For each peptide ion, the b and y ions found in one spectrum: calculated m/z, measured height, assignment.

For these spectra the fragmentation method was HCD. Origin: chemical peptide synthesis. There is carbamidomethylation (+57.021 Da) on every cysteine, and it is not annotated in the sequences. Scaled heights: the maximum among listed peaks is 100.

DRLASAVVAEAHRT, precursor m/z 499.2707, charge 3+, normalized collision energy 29
120.066 2 y1
207.116 3 y3++
242.635 8 y4++
276.167 7 y2
307.156 8 y5++
307.666 6 b6++
342.675 32 y6++
357.201 14 b7++
385.219 1 b3
392.209 23 y7++
406.735 15 b8++
413.226 22 y3
441.743 3 y8++
442.253 8 b9++
456.257 2 b4
477.262 1 y9++
484.263 42 y4
506.775 1 b10++
520.778 1 y10++
542.293 1 b11++
543.289 6 b5
556.296 1 y11++
610.823 1 b12++
612.838 1 y12++
613.305 51 y5
614.326 82 b6
684.342 85 y6
688.873 1 b13++
713.394 100 b7
783.411 26 y7
812.462 21 b8
882.479 1 y8
883.500 7 b9
1012.542 2 b10
1083.579 1 b11

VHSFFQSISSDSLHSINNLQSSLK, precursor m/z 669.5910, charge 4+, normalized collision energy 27
147.113 2 y1
237.135 5 b2
260.197 1 y2
309.655 1 b5++
324.167 1 b3
347.229 1 y3
373.685 5 b6++
417.201 7 b7++
434.261 4 y4
452.248 1 y8++
471.235 4 b4
473.743 1 b8++
517.259 3 b9++
548.285 1 y15+++
562.320 6 y5
577.295 1 y16+++
614.990 1 y17+++
618.303 10 b5
620.836 5 y11++
675.404 1 y6
677.378 1 y12++
705.348 1 b19+++
718.346 1 b13++
720.894 5 y13++
746.362 8 b6
778.407 9 y14++
789.446 2 y7
821.923 19 y15++
833.394 19 b7
865.439 100 y16++
886.934 1 b16++
903.489 5 y8
921.981 9 y17++
943.955 1 b17++
946.478 2 b8
965.497 15 y18++
1000.977 2 b18++
1016.573 2 y9
1029.527 1 y19++
1033.510 1 b9
1103.605 5 y10
1240.664 2 y11

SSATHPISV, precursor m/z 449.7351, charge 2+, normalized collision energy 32
118.086 58 y1
175.071 69 b2
205.118 100 y2
246.108 3 b3
318.202 3 y3
347.156 3 b4
347.680 4 b7++
415.255 77 y4
484.215 53 b5
552.314 16 y5
581.268 23 b6
653.362 18 y6
694.352 38 b7
724.399 60 y7
781.384 17 b8
811.431 22 y8

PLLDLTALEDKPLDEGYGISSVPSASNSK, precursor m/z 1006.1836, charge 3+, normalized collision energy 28
147.113 1 y1
211.144 36 b2
234.145 3 y2
324.228 15 b3
345.674 3 y7++
348.188 4 y3
395.209 1 y8++
435.220 9 y4
439.255 40 b4
506.257 5 y5
538.783 1 y11++
552.339 17 b5
567.293 1 y12++
593.289 3 y6
648.825 1 y13++
653.387 10 b6
653.866 1 b12++
677.336 1 y14++
690.342 100 y7
710.408 1 b13++
724.424 12 b7
741.857 1 y15++
767.922 4 b14++
789.410 10 y8
799.371 1 y16++
832.443 2 b15++
837.508 9 b8
860.954 4 b16++
876.442 15 y9
904.439 5 y18++
942.485 4 b17++
963.474 40 y10
966.551 5 b9
968.487 4 y19++
970.996 9 b18++
1026.000 4 y20++
1027.538 5 b19++
1071.054 3 b20++
1076.558 5 y11
1081.578 5 b10
1090.521 5 y21++
1114.570 1 b21++
1133.580 17 y12
1147.063 7 y22++
1164.104 1 b22++
1182.582 8 y23++
1209.672 3 b11
1212.631 1 b23++
1233.106 11 y24++
1289.648 4 y25++
1296.643 3 y13
1347.161 5 y26++
1353.664 4 y14
1403.703 7 y27++
1419.809 1 b13
1460.245 1 y28++
1482.707 3 y15
1534.836 1 b14
1597.734 1 y16
1663.879 1 b15
1720.900 1 b16
1807.871 2 y18

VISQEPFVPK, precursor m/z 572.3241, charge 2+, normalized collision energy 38
147.113 20 y1
213.160 31 b2
244.166 100 y2
294.181 2 y5++
300.192 3 b3
343.234 12 y3
490.302 3 y4
557.293 3 b5
587.355 34 y5
716.398 10 y6
801.414 2 b7
844.456 3 y7
931.488 31 y8
1044.572 2 y9

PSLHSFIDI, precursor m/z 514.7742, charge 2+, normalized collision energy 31
132.102 100 y1
247.129 81 y2
335.171 34 b6++
435.235 14 b4
449.227 81 b8++
522.267 30 b5
669.336 93 b6
782.420 26 b7
897.446 59 b8

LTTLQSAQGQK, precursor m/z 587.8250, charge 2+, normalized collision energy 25
147.113 17 y1
215.139 66 b2
275.171 3 y2
316.187 16 b3
332.193 27 y3
373.693 8 y7++
429.271 13 b4
430.235 9 y8++
460.251 13 y4
480.759 36 y9++
531.283 40 y10++
531.289 40 y5
557.329 15 b5
618.321 85 y6
644.361 3 b6
715.398 2 b7
746.379 100 y7
843.457 5 b8
859.463 38 y8
960.511 85 y9
1028.537 4 b10
1061.559 14 y10

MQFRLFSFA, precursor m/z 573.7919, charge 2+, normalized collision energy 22
237.123 59 y2
260.106 41 b2
324.155 30 y3
407.175 4 b3
455.734 27 b7++
471.224 6 y4
508.272 9 y8++
529.268 34 b8++
563.276 7 b4
584.308 5 y5
676.360 12 b5
740.409 10 y6
823.428 64 b6
887.477 91 y7
910.460 100 b7
1015.536 20 y8
1057.529 12 b8

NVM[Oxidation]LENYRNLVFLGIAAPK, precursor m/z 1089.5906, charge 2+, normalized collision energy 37
147.113 27 y1
214.119 13 b2
244.166 100 y2
315.203 22 y3
361.154 14 b3
386.240 12 y4
474.238 4 b4
499.324 3 y5
556.345 6 y6
575.769 11 b9++
632.311 22 b10++
681.845 6 b11++
1150.531 9 b9
1362.683 9 b11
1679.857 6 b14

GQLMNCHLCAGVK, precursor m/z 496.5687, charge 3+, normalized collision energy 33
147.113 47 y1
186.087 100 b2
246.181 6 y2
299.171 10 b3
303.203 14 y3
374.240 13 y4
392.710 15 y7++
472.726 25 y8++
477.718 3 b8++
529.747 63 y9++
534.270 33 y5
595.267 88 y10++
647.354 35 y6
651.809 61 y11++
784.413 31 y7
944.444 16 y8
1058.487 20 y9
1189.527 1 y10

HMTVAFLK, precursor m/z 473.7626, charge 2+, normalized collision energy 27
147.113 67 y1
260.197 35 y2
269.107 83 b2
270.634 2 b5++
344.168 3 b6++
370.154 10 b3
400.710 1 b7++
405.233 1 y7++
407.265 15 y3
469.223 8 b4
478.302 11 y4
540.260 46 b5
577.371 9 y5
678.419 100 y6
687.328 77 b6
800.412 24 b7
809.459 88 y7

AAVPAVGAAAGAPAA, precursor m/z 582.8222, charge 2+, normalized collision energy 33
143.081 17 b2
161.092 17 y2
242.150 14 b3
258.145 100 y3
339.203 7 b4
410.240 13 b5
509.308 9 b6
637.367 4 b8
708.404 8 b9
779.441 6 b10
836.462 6 b11
907.500 6 b12
923.495 6 y12

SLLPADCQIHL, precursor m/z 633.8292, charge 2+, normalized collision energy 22
201.123 25 b2
269.161 1 y2
314.207 23 b3
411.260 1 b4
477.229 100 y8++
482.297 1 b5
533.771 33 y9++
568.282 1 b10++
597.324 1 b6
670.334 1 y5
785.361 2 y6
856.398 2 y7
953.451 76 y8
1066.535 4 y9